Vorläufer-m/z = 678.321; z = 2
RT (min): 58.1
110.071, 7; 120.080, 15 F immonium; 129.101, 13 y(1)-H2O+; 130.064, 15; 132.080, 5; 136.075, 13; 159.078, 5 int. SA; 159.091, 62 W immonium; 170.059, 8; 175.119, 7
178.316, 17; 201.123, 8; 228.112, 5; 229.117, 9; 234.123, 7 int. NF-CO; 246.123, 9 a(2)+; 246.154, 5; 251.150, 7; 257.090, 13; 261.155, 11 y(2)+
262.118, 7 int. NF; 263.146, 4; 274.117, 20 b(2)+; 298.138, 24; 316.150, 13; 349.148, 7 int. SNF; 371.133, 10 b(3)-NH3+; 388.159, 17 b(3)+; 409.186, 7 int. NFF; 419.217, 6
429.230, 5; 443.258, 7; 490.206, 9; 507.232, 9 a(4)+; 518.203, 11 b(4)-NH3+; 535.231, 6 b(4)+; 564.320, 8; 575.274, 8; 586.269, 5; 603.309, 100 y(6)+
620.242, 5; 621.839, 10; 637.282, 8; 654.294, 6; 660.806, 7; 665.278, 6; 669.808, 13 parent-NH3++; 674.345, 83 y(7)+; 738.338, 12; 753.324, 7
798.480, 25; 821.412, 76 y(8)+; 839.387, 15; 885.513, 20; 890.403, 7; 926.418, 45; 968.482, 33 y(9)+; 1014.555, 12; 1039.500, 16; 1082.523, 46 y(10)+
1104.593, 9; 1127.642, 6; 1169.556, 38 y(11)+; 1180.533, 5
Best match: WSNFFAPSSANK
Posterior probability: 99%
Chemical formula: C63H86N16O18
Matched intensity: 58%
Precursor neutral mass: 1354.627 Da
Likely co-fragmented peptide: DSLLSTYAEEAR [z=2] - 175.12 (y(1)+), 246.15 (y(2)+), 316.15 (b(3)+), 429.23 (b(4)+), 575.27 (y(5)+), 738.34 (y(6)+), 839.39 (y(7)+), 926.42 (y(8)+), 1039.50 (y(9)+), 1180.53 (b(11)+)

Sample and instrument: Species listed for the study: Yarrowia lipolytica and Rhodotorula toruloides. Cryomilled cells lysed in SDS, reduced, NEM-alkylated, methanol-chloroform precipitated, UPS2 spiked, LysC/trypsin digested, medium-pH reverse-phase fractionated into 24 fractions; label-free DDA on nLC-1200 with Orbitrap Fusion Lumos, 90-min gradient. Recorded for this sample: strain: IFO0880; material: cells; method: label-free data-dependent acquisition, Orbitrap Fusion Lumos. The proteins underwent trypsin digestion. The experiment used HCD for fragmentation.